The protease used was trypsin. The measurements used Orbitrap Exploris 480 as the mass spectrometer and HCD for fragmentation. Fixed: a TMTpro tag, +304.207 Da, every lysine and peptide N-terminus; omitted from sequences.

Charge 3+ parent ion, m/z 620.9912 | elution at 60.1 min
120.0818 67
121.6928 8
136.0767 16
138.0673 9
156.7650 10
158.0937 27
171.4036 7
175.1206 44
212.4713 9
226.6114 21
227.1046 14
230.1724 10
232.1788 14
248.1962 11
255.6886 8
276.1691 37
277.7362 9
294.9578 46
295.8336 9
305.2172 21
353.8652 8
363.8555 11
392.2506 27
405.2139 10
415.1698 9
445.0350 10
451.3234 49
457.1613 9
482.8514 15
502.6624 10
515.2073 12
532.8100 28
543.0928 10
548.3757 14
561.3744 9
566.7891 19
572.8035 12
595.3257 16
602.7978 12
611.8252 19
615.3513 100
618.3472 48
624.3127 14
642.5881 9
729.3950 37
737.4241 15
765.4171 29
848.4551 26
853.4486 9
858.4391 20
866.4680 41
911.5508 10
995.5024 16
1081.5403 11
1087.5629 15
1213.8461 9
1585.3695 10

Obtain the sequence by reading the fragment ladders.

The precursor at m/z 620.9912 with charge 3+ has a neutral mass of 1859.952 Da.

Start at 19.018 (water plus a proton) and follow the y series from the C-terminus:
y1 175.1206: +156.1028 = R
y2 276.1691: +101.0485 = T
y3 405.2139: +129.0448 = E
y5 615.3513: +210.1374 = tentatively L/I + P, order unknown
y6 729.3950: +114.0437 = N
y7 858.4391: +129.0441 = E
y8 995.5024: +137.0633 = H
Delta (MH+ - last y): 865.46 = a gap (residues unknown)

The b ions, taken from the N-terminus, build up from a proton (1.007):
b1 392.2506: +391.2433 = S with the terminal +304.21
b3 618.3472: +226.0966 = tentatively E + P, order unknown
b4 765.4171: +147.0699 = F
b5 866.4680: +101.0509 = T

From these steps alone: S(226.0966 Da)FTHEN(210.1374 Da)ETR.

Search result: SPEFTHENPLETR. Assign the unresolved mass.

226.0966 = PE (calculated 226.095)
210.1374 = PL (calculated 210.137)
The peptide's calculated mass is 1859.934 Da.

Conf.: confident, 99%
Explained peaks: 175.1206 -> y1, 276.1691 -> y2, 405.2139 -> y3, 615.3513 -> y5, 729.3950 -> y6, 858.4391 -> y7, 995.5024 -> y8, 392.2506 -> b1, 618.3472 -> b3, 765.4171 -> b4, 866.4680 -> b5, 566.7891 -> b7++, 158.0937 -> y1-NH3, 848.4551 -> b5-H2O, 737.4241 -> a4, 227.1046 -> internal PE, 120.0818 -> imm F, 305.2172 -> cleaved tag